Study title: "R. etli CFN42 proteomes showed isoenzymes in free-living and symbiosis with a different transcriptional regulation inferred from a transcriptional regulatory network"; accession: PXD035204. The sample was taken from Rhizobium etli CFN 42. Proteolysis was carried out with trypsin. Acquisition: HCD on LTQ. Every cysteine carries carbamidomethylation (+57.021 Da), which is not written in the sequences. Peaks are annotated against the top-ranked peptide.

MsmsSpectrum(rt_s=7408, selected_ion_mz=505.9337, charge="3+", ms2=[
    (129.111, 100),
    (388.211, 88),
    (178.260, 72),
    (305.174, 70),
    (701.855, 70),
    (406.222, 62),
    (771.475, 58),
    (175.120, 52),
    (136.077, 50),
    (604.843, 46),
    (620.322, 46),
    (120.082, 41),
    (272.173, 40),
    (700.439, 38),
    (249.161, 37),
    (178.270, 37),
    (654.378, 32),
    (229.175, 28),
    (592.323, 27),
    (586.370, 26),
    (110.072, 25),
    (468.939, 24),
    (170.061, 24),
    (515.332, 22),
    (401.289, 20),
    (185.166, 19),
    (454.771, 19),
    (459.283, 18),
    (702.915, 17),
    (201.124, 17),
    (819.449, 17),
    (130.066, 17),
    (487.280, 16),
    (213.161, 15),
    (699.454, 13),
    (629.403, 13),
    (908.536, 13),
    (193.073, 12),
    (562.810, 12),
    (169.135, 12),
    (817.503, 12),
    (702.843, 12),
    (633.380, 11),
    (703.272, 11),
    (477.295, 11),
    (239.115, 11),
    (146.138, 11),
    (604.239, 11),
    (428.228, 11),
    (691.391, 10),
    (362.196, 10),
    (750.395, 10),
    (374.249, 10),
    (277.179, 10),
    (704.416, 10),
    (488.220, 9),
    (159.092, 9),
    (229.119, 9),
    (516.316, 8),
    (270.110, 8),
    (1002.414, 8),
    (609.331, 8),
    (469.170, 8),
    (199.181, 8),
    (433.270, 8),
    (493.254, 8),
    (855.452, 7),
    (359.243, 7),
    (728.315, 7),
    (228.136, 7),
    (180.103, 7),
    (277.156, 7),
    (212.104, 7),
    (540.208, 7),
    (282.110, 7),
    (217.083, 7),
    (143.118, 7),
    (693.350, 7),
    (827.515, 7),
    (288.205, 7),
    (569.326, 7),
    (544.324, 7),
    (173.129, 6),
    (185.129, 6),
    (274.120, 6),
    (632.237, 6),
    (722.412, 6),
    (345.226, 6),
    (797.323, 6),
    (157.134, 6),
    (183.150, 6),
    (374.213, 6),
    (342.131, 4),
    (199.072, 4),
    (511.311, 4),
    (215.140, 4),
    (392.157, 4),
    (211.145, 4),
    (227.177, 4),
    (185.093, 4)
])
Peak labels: 175.120: y1; 288.205: y2; 401.289: y3; 516.316: y4; 629.403: y5; 700.439: y6; 771.475: y7; 908.536: y8; 454.771: y8^2; 562.810: y10^2; 620.322: y11^2; 701.855: y12^2; 277.156: b2; 249.161: a2; 469.170: int(DDTH); 110.072: imm(H); 136.077: imm(Y)
Top hit: IYDDTHAALDLLR
Confidence: 99%
Alternative assignments: none
Elemental formula: C67H106N18O22 | Bonds covered: 11 of 12 | From protein: Hydrolase protein (RHE_CH01980, Q2K8S1) | Residues: 96-108 | Organism: Rhizobium etli